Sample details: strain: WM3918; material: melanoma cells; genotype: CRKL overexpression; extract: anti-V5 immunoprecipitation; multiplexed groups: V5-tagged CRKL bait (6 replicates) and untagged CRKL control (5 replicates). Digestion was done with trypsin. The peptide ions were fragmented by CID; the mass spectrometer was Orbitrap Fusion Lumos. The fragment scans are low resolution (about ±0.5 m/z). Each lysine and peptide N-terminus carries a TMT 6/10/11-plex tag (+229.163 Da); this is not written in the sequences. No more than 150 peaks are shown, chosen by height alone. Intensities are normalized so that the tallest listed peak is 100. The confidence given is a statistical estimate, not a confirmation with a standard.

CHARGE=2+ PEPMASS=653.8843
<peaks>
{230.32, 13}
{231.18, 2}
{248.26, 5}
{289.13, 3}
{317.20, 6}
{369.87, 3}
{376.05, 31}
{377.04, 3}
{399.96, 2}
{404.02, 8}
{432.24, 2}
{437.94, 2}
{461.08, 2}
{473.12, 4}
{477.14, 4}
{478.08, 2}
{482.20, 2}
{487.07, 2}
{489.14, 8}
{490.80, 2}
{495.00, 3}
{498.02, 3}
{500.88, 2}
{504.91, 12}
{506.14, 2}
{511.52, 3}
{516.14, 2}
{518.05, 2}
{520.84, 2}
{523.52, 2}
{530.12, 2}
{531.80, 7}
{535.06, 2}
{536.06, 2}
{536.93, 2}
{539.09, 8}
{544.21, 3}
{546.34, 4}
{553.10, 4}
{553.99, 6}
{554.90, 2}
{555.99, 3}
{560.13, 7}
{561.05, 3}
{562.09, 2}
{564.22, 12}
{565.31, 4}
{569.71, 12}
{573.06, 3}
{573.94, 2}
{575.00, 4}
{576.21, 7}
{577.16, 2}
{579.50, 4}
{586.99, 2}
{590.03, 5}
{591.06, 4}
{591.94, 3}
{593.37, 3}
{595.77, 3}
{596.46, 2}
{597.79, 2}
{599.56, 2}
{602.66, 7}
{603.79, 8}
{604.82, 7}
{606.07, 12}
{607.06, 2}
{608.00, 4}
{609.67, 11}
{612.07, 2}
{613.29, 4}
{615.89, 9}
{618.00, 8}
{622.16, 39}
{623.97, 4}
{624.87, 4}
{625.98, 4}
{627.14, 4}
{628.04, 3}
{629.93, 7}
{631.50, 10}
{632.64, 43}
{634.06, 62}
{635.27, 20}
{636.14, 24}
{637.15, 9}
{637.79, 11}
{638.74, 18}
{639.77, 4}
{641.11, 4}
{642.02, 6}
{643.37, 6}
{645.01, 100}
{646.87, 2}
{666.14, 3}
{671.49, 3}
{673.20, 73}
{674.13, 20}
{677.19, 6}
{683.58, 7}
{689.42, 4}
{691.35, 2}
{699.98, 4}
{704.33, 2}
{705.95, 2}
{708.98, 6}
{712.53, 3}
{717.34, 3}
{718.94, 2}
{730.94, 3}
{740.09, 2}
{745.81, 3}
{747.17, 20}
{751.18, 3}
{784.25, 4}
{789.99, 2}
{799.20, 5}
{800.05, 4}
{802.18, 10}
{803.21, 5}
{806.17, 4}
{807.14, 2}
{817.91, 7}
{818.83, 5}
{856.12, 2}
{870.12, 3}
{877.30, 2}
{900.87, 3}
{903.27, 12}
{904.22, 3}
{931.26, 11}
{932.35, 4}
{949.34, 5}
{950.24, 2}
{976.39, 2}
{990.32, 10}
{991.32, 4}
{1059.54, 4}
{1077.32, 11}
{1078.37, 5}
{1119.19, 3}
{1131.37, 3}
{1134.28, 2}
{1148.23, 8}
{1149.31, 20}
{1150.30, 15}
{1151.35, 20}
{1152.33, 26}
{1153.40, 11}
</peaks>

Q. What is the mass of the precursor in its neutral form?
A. Take the m/z, subtract 1.00728, multiply what remains by 2, and you get 1305.754 Da.

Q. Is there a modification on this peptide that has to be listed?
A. The answer is no.

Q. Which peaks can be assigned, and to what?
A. {"376.05": "y1 or a2", "404.02": "b2", "477.14": "a3", "487.07": "b3-H2O", "489.14": "y2", "576.21": "y3", "577.16": "y3 isotope", "606.07": "a4", "634.06": "b4", "645.01": "p-H2O++", "673.20": "y4", "674.13": "y4 isotope", "784.25": "y5-H2O", "802.18": "y5", "803.21": "y5 isotope", "903.27": "y6", "904.22": "y6 isotope", "931.26": "b7", "932.35": "b7 isotope", "990.32": "y7", "991.32": "y7 isotope"}

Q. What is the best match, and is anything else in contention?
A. SSTEPSLK [99%]

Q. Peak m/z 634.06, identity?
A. You are looking at b4 at m/z 634.06, which corresponds to the first 4 residues (SSTE), charge 1+.

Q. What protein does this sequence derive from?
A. SAM and SH3 domain-containing protein 1 (SASH1, O94885), residues 749 to 756.

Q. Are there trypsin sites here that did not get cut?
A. No missed sites.

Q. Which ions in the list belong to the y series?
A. y2, y3, y4, y5, y6 and y7.